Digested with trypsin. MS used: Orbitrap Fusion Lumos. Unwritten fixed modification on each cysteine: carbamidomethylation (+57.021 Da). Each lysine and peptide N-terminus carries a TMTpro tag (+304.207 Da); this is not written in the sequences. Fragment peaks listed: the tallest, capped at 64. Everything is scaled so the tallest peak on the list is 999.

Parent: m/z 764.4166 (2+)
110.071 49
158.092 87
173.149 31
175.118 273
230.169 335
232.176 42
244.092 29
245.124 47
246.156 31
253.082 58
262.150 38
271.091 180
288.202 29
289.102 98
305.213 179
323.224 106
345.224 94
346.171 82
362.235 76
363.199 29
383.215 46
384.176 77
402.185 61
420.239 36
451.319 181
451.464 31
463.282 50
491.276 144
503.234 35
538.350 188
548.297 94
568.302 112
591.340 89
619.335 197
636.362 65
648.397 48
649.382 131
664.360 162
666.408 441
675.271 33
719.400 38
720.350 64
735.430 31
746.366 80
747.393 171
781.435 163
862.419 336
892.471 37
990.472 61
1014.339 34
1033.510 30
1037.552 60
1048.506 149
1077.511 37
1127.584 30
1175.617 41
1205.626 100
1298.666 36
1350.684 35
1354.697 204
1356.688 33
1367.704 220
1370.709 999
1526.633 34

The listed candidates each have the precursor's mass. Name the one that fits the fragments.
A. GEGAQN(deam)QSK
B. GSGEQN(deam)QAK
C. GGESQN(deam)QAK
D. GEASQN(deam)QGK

GEGAQN(deam)QSK (A). b and y ions matched: 13 for A, 3 for B, 4 for C and 5 for D.

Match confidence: secure, 99%
Peak identities: 451.32 [y1 +K], 538.35 [y2 +S], 666.41 [y3 +Q], 781.44 [y4 +N(deam)], 1037.55 [y7 +GAQ], 362.24 [b1 +G], 491.28 [b2 +E], 548.30 [b3 +G], 619.34 [b4 +A], 747.39 [b5 +Q], 862.42 [b6 +N(deam)], 990.47 [b7 +Q], 1077.51 [b8 +S], 648.40 [y3-H2O], 649.38 [y3-NH3], 892.47 [y5-NH3], 463.28 [a2], 591.34 [a4], 719.40 [a5], 305.21 [tag ion]